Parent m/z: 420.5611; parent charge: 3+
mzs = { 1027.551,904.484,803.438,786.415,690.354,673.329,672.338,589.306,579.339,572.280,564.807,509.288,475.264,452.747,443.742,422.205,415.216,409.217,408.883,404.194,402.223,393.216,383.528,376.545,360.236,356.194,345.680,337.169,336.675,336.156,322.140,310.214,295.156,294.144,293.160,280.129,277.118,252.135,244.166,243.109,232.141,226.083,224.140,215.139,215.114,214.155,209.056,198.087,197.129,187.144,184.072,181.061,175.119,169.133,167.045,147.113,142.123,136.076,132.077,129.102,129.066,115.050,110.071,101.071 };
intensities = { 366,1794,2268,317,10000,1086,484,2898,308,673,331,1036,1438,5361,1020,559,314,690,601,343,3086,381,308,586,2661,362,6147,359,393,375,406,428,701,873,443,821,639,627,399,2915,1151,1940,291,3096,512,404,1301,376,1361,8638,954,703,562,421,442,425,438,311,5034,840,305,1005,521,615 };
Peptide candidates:
#1 NQITITNDKGR (99%)
Modified residues: none
Error: -1.2 ppm
Measured neutral mass: 1258.661 Da
Fragment assignments:
101.071,Imm-Q
175.119,y1
187.144,internal IT-CO
197.129,internal IT-H2O
215.114,a2
215.139,internal IT
226.083,b2-NH3
232.141,y2
243.109,b2
295.156,y5^2+
336.675,y6-H2O^2+
337.169,y6-NH3^2+
345.680,y6^2+
356.194,b3
360.236,y3
393.216,y7-H2O^2+
402.223,y7^2+
443.742,y8-H2O^2+
452.747,y8^2+
475.264,y4
509.288,y9^2+
564.807,y10-NH3^2+
572.280,y5-NH3
589.306,y5
672.338,y6-H2O
673.329,y6-NH3
690.354,y6
786.415,y7-NH3
803.438,y7
904.484,y8

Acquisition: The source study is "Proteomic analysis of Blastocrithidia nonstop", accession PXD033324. Conditions of this sample: organism: Blastocrithidia nonstop; strain: p57; material: cells; extract: tryptic peptides (FASP). Proteins were cut into peptides with trypsin. Which instrument and fragmentation? LTQ Orbitrap Elite and HCD.